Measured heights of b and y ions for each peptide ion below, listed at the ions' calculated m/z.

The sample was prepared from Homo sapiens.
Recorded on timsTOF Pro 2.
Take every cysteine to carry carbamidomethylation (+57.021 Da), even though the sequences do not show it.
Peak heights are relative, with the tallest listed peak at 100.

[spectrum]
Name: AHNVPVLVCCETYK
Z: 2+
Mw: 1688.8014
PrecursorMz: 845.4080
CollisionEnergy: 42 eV
ProductMz	height	Ion
323.15	100	b3
618.34	76	b6
1268.60	65	y10
959.40	58	y7
731.42	52	b7
860.33	48	y6
700.30	47	y5
1072.48	37	y8
1367.67	35	y11
422.21	30	b4
540.27	27	y4
830.49	22	b8

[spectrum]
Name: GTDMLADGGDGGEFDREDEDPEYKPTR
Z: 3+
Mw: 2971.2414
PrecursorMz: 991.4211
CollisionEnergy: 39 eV
ProductMz	height	Ion
445.74	100	y7(2+)
1134.99	89	y20(2+)
761.31	77	b8
890.47	69	y7
664.38	60	y5
373.22	56	y3
405.14	52	b4
1228.02	49	y22(2+)
518.23	46	b5
1106.47	43	y19(2+)
1192.50	42	y21(2+)
589.27	41	b6
1134.54	30	y9
704.29	19	b7

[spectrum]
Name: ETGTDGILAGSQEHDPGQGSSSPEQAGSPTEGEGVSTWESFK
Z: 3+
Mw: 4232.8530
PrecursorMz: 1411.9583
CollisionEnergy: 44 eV
ProductMz	height	Ion
1511.66	100	b15
797.38	98	y6
510.26	86	y4
884.41	69	y7
1040.50	46	y9

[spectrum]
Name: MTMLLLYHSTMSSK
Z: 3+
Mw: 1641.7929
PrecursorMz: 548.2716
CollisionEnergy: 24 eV
ProductMz	height	Ion
705.86	100	y12(2+)
756.38	91	y13(2+)
640.34	53	y11(2+)
527.26	46	y9(2+)
470.71	40	y8(2+)
553.27	30	y5
583.80	27	y10(2+)
502.26	27	b8(2+)
452.22	25	y4
640.30	24	y6
1053.50	23	y9
940.42	22	y8
777.36	19	y7
1166.59	17	y10
364.14	10	b3
545.77	7	b9(2+)
590.30	6	b5
233.10	5	b2

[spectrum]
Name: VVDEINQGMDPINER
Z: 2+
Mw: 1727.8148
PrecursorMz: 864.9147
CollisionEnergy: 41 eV
ProductMz	height	Ion
628.34	100	y5
798.40	53	b7
670.34	51	b6
418.20	50	y3
531.29	46	y4
314.17	46	b3
874.41	43	y7
443.21	42	b4
743.37	38	y6
556.30	35	b5
931.43	32	y8
199.14	31	b2
1286.62	26	y11
1173.53	25	y10
1059.49	23	y9
304.16	22	y2
1530.69	15	y13

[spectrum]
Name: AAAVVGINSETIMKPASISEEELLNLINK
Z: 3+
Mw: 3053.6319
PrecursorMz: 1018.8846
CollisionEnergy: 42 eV
ProductMz	height	Ion
582.36	100	b7
1114.56	99	b22(2+)
714.45	94	y6
921.00	91	b19(2+)
1322.20	85	y24(2+)
469.28	80	b6
827.53	79	y7
1371.73	79	y25(2+)
487.32	77	y4
543.31	58	y9(2+)
313.19	55	b4
261.16	54	y2
783.44	54	b9
1085.62	52	y9
1227.64	51	b24(2+)
899.50	49	y16(2+)
412.26	48	b5
1072.09	47	y19(2+)
1293.69	45	y23(2+)
696.40	42	b8
1021.56	41	y18(2+)
1214.66	37	y10
1013.53	35	b11
707.89	34	y12(2+)
1180.12	34	y21(2+)
956.58	30	y8
1397.75	29	b27(2+)
1257.65	28	b13
601.37	13	y5

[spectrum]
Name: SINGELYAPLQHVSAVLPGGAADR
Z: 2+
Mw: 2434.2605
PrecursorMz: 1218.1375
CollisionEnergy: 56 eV
ProductMz	height	Ion
614.31	100	b6
643.32	81	y7
501.23	67	b5
756.40	66	y8
1112.61	64	y12
848.41	53	b8
1490.81	49	y15

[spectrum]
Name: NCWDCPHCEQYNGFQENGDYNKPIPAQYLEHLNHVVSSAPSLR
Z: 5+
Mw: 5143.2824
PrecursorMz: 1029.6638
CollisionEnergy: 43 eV
ProductMz	height	Ion
816.46	100	y8
934.83	67	b14(2+)
472.29	67	y4
576.19	66	b4
694.23	63	b10(2+)
1259.40	60	b9
911.48	56	y16(2+)
1166.63	54	y11
275.08	46	b2
775.77	46	b11(2+)
717.39	42	y7
630.36	42	y6
736.22	35	b5
708.89	30	y13(2+)
1130.36	28	b8
1164.63	25	y21(2+)
461.16	21	b3
1011.03	15	y18(2+)
1387.46	13	b10

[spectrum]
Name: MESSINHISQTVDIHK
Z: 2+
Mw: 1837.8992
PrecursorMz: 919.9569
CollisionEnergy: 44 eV
ProductMz	height	Ion
1040.57	100	y9
712.40	88	y6
512.28	87	y4
397.26	85	y3
840.46	79	y7
284.17	65	y2
548.24	64	b5
799.34	61	b7
927.49	59	y8
912.42	55	b8
1555.74	53	b14
1177.63	51	y10
999.46	46	b9
662.28	34	b6
1127.52	31	b10

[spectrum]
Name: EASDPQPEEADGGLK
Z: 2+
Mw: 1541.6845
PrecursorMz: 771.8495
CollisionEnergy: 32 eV
ProductMz	height	Ion
403.15	100	b4
983.40	84	b9
628.26	80	b6
1054.43	71	b10
1140.55	66	y11
915.44	54	y9
500.20	54	b5
560.30	48	y6
1169.46	42	b11
1043.50	41	y10
1255.58	39	y12
1342.61	35	y13
854.35	27	b8

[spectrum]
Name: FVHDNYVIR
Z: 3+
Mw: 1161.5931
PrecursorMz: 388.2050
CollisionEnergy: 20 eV
ProductMz	height	Ion
508.27	100	y8(2+)
387.27	65	y3
776.34	61	b6
613.27	57	b5
288.20	56	y2
458.74	38	y7(2+)
499.23	33	b4
307.14	31	b5(2+)
779.40	27	y6
384.20	26	b3
875.40	20	b7
664.38	17	y5
550.33	13	y4

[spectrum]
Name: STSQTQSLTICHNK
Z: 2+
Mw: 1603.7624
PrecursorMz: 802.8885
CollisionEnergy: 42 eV
ProductMz	height	Ion
558.25	100	y4
505.23	94	b5
720.32	86	b7
772.38	86	y6
972.49	59	y8
1100.55	57	y9
1416.69	48	y12
404.18	43	b4
1201.60	32	y10
885.46	31	y7

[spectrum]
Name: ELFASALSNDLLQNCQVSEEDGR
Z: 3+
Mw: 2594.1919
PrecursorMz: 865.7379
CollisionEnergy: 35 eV
ProductMz	height	Ion
390.20	100	b3
476.21	74	y4
932.41	65	y16(2+)
692.28	62	y6
605.25	46	y5
717.82	44	y12(2+)
1103.51	44	y20(2+)
597.25	43	y10(2+)
1067.99	34	y19(2+)
791.35	33	y7
919.41	32	y8
461.24	31	b4
1024.47	29	y18(2+)
732.39	27	b7
1161.58	23	b11
548.27	15	b5
1434.63	8	y12

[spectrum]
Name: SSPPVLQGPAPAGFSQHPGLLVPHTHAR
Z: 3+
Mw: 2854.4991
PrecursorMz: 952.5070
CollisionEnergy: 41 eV
ProductMz	height	Ion
709.39	100	b7
718.37	90	y6
877.47	77	y16(2+)
468.25	69	b5
766.41	69	b8
1138.10	60	y22(2+)
1074.07	57	y21(2+)
1045.56	53	y20(2+)
1197.69	52	y11
581.33	46	b6
484.26	36	y4